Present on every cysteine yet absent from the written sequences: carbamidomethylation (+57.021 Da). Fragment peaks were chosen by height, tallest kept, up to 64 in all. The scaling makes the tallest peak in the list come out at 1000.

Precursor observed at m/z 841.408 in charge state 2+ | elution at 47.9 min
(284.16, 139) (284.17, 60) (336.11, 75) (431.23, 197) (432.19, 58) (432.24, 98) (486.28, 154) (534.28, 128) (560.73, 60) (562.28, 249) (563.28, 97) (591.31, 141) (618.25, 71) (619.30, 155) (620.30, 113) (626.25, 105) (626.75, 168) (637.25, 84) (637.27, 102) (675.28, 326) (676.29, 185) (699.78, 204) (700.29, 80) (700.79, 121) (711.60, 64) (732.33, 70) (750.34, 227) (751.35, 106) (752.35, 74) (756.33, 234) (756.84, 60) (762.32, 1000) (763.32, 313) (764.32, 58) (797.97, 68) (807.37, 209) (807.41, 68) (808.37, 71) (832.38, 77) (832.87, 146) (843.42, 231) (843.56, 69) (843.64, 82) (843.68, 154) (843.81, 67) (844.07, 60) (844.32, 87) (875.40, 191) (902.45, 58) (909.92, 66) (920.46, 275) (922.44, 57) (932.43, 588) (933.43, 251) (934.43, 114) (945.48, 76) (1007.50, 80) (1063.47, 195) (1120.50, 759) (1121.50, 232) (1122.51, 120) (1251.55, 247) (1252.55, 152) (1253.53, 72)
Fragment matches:
m/z 762.32: y8
m/z 1120.50: y12
m/z 932.43: y10
m/z 675.28: y7
m/z 763.32: y8 iso1
m/z 920.46: b9
m/z 933.43: y10 iso1
m/z 562.28: b5
m/z 1251.55: y13
m/z 756.33: y15^2
m/z 750.34: b7
m/z 807.37: b8
m/z 699.78: y14^2
m/z 431.23: b4
m/z 1063.47: y11
m/z 875.40: y9
m/z 676.29: y7 iso1
m/z 626.75: y13^2
m/z 619.30: b6
m/z 1252.55: y13 iso1
m/z 591.31: a6
m/z 284.16: b3
m/z 534.28: a5
m/z 751.35: b7 iso1
m/z 432.24: y4
m/z 563.28: b5 iso1
m/z 1007.50: b10
m/z 832.38: precursor-H2O^2
m/z 618.25: y6
m/z 732.33: b7-H2O
m/z 560.73: y12^2
m/z 902.45: b9-H2O
Peptide matches:
1) GILFMGMGISGGEEGAR: 99%
Formula: C71H116N20O23S2
Matched intensity: 70%
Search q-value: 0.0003
Protein match: 6-phosphogluconate dehydrogenase, decarboxylating (gnd, B2NIV9)
Position in protein: 121-137
Precursor neutral mass: 1680.801 Da

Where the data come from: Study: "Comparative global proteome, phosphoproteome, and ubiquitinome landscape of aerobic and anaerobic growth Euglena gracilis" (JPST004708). The sample comes from Euglena gracilis. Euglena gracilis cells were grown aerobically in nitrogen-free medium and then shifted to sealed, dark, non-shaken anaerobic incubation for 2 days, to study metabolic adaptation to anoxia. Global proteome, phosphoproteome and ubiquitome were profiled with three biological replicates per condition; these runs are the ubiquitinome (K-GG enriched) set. The protease used was trypsin. Expect fragment mass errors of up to 0.5 m/z.